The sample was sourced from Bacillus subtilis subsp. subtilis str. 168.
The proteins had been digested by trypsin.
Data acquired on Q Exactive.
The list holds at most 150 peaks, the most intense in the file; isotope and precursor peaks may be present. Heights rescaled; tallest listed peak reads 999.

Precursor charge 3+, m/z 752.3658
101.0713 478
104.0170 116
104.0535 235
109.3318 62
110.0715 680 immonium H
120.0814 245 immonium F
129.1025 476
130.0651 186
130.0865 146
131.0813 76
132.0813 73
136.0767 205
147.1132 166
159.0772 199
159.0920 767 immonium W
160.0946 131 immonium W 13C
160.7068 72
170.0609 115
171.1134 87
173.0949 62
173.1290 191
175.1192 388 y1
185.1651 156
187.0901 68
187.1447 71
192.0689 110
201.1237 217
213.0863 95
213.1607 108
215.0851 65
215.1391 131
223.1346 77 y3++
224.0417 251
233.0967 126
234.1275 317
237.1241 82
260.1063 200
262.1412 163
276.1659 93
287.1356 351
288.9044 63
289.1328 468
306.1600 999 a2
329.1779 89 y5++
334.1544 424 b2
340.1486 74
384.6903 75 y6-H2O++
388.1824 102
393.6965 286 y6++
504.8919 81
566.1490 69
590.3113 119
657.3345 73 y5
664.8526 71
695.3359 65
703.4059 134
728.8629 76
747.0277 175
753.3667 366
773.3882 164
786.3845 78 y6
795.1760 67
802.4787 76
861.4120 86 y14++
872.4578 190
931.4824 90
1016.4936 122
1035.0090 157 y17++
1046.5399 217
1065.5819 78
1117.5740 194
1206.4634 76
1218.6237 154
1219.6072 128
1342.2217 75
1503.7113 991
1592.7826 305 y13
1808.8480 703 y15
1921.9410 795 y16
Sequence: WFLSEHEVLVNDEPDNRR
Estimated confidence: 99%
Other contenders: none
Chemical formula: C99H147N29O32
Mass error: -0.5 ppm
Intensity explained: 39%
Bonds covered: 9 of 17
From protein: Probable ribosome maturation protein RlbA (rlbA, P05650)
Position in protein: 32-49
Species: Bacillus subtilis
Neutral mass: 2254.076 Da